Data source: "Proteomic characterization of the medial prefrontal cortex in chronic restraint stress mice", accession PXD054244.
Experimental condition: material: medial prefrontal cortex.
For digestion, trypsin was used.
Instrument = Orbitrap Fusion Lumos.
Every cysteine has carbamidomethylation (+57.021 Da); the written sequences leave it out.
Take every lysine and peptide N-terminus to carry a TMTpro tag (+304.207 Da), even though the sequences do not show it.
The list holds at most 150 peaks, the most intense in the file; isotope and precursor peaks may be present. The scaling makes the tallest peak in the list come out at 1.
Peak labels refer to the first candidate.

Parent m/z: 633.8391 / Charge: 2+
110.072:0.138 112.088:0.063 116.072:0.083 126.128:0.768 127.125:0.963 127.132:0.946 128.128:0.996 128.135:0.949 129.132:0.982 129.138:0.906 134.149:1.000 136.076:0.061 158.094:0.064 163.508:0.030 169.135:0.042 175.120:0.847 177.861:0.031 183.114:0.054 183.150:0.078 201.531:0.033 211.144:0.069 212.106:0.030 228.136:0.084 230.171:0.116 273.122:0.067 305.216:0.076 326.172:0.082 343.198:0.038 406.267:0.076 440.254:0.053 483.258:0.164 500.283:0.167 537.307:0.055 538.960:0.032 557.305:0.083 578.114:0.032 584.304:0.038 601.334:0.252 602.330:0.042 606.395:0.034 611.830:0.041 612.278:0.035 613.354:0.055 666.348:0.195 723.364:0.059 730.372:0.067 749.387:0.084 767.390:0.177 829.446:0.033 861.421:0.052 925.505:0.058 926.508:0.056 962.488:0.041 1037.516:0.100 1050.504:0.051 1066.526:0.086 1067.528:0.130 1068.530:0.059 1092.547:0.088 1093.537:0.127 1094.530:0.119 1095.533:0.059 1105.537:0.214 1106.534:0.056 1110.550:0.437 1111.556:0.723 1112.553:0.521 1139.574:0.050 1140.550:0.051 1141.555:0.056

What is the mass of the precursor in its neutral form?
1265.664 Da; that is (m/z − 1.00728) times 2.

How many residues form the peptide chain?
Length: 8 residues.

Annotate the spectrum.
* 175.120 = y1 +R
* 500.283 = y4 +PLD
* 601.334 = y5 +T
* 730.372 = y6 +E
* 861.421 = y7 +M
* 406.267 = b1 +T
* 537.307 = b2 +M
* 666.348 = b3 +E
* 767.390 = b4 +T
* 1092.547 = b7 +PLD
* 158.094 = y1-17
* 273.122 = y2-17
* 483.258 = y4-17
* 584.304 = y5-17
* 749.387 = b4-18
* 326.172 = int PLD
* 112.088 = immonium R-17
* 305.216 = cleaved tag
* 126.128 = tag reporter
* 127.125 = tag reporter
* 127.132 = tag reporter
* 128.128 = tag reporter
* 128.135 = tag reporter
* 129.132 = tag reporter
* 129.138 = tag reporter
* 134.149 = tag reporter

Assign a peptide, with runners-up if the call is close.
TMETPLDR (firm, 99%)

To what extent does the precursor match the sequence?
The calculated value is m/z 633.8378, and the resulting error is +2.1 ppm.

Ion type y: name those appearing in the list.
y1, y4, y5, y6 and y7.

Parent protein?
Protocadherin 9 (Pcdh9, F8VPK8), residues 791 to 798.